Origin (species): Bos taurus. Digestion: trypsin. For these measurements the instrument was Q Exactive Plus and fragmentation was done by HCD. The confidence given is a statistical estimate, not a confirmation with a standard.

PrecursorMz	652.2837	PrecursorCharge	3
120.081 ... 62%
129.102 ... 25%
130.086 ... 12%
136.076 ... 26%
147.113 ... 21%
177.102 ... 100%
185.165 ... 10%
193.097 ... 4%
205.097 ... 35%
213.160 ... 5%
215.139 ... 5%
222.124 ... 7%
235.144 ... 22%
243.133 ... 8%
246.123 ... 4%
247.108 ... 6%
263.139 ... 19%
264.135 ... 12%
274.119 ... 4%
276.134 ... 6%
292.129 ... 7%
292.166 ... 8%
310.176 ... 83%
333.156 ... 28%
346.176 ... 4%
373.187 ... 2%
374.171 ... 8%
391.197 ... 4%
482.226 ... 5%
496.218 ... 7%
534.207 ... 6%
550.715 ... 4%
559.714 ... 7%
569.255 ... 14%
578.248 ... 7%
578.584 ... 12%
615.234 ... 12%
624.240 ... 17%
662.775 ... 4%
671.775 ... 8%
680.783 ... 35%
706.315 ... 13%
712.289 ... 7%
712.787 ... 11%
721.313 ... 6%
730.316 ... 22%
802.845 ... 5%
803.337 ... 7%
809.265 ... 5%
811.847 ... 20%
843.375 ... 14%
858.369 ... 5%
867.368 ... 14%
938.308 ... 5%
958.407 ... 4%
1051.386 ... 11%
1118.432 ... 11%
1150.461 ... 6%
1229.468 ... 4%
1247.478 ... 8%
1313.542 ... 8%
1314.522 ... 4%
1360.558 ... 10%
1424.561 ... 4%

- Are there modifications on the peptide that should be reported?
  Yep: carbamidomethylation on C8.

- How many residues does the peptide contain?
  Residue count: 16.

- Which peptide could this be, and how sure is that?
  GFQYVLEC(+57.02)DHHSGDYK
Certainty: firm

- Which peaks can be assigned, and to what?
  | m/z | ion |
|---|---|
| 120.081 | imm. F |
| 129.102 | y1-H2O |
| 130.086 | y1-NH3 |
| 136.076 | imm. Y |
| 147.113 | y1 |
| 177.102 | a2 |
| 185.165 | int(VL-CO) |
| 205.097 | b2 |
| 213.160 | int(VL) |
| 215.139 | int(LE-CO) |
| 235.144 | int(YV-CO) |
| 243.133 | int(LE) |
| 263.139 | int(YV) |
| 264.135 | int(QY-CO) |
| 276.134 | int(FQ) |
| 292.129 | int(QY) |
| 292.166 | y2-H2O |
| 310.176 | y2 |
| 333.156 | b3 |
| 391.197 | int(QYV) |
| 482.226 | y4 |
| 496.218 | b4 |
| 550.715 | y9-H2O++ |
| 559.714 | y9++ |
| 569.255 | y5 |
| 615.234 | y10-H2O++ |
| 624.240 | y10++ |
| 671.775 | y11-H2O++ |
| 680.783 | y11++ |
| 706.315 | y6 |
| 721.313 | y12-H2O++ |
| 730.316 | y12++ |
| 802.845 | y13-H2O++ |
| 803.337 | y13-NH3++ |
| 811.847 | y13++ |
| 843.375 | y7 |
| 867.368 | y14-NH3++ |
| 958.407 | y8 |
| 1118.432 | y9 |
| 1229.468 | y10-H2O |
| 1247.478 | y10 |
| 1360.558 | y11 |

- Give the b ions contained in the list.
  b2, b3 and b4.